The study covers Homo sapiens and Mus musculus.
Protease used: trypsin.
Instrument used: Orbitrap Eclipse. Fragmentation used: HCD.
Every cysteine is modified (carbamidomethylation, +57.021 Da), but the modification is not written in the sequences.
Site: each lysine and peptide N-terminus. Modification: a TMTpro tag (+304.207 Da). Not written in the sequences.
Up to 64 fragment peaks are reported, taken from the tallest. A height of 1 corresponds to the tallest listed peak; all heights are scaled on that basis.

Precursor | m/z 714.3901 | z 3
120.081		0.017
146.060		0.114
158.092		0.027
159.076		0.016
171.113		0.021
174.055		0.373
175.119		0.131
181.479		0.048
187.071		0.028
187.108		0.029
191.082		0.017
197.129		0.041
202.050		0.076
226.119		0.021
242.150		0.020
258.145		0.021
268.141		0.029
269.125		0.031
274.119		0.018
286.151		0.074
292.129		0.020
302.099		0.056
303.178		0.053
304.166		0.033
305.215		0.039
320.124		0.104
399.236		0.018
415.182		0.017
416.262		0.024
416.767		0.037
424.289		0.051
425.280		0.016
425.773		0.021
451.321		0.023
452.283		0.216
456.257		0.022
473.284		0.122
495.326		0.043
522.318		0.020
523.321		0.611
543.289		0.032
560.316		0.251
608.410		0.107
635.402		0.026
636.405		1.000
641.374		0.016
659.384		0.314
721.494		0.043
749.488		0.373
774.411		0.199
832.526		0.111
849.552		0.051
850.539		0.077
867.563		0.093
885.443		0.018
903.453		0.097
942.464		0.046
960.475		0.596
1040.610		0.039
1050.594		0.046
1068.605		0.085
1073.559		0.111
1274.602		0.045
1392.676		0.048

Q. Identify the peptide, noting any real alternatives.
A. FALITW[+31.9898]IGEDVSGLQR - highly likely, 90%

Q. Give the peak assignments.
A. 175.119 (y1), 303.178 (y2), 416.262 (y3), 473.284 (y4), 560.316 (y5), 659.384 (y6), 774.411 (y7), 903.453 (y8), 960.475 (y9), 1073.559 (y10), 1392.676 (y12), 452.283 (b1), 523.321 (b2), 636.405 (b3), 749.488 (b4), 850.539 (b5), 1068.605 (b6), 158.092 (y1-NH3), 286.151 (y2-NH3), 399.236 (y3-NH3), 456.257 (y4-NH3), 543.289 (y5-NH3), 641.374 (y6-H2O), 885.443 (y8-H2O), 942.464 (y9-H2O), 1274.602 (y11-NH3), 832.526 (b5-H2O), 1050.594 (b6-H2O), 424.289 (a1), 495.326 (a2), 608.410 (a3), 721.494 (a4), 1040.610 (a6), 159.076 (int. GE-CO), 171.113 (int. IG), 187.071 (int. GE), 187.108 (int. VS), 242.150 (int. LQ), 258.145 (int. SGL), 292.129 (int. TW[+31.9898]-CO), 302.099 (int. GED), 320.124 (int. TW[+31.9898]), 415.182 (int. IGED), 120.081 (Imm-F), 305.215 (tag ion)

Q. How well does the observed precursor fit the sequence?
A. A theoretical m/z of 714.3902 puts the error at -0.2 ppm.

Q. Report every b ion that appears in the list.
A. b1, b2, b3, b4, b5 and b6.

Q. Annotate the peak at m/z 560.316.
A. Peak at m/z 560.316, assigned y5: the last 5 residues (SGLQR), charge 1+.

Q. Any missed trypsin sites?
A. Zero.